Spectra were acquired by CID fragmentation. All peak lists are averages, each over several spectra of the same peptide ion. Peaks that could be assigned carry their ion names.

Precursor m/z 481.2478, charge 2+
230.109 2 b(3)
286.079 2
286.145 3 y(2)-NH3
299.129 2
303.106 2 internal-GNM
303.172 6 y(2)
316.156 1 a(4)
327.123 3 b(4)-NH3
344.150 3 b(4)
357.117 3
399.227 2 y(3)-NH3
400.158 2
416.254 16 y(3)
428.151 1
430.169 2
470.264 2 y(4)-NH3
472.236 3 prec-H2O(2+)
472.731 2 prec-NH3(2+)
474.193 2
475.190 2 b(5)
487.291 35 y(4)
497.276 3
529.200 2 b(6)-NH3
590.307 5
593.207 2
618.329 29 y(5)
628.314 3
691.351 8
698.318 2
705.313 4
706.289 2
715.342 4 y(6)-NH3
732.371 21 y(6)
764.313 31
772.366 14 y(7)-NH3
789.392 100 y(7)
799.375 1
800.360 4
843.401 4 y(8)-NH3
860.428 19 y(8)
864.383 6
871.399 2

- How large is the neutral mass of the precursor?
  960.481 Da, from (m/z − 1.00728) × 2.

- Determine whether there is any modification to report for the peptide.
  Negative.

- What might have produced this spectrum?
  TAGNMAIQR (high)

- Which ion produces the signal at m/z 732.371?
  The ion y(6) gives the peak at m/z 732.371; it corresponds to the last 6 residues (NMAIQR), charge 1+.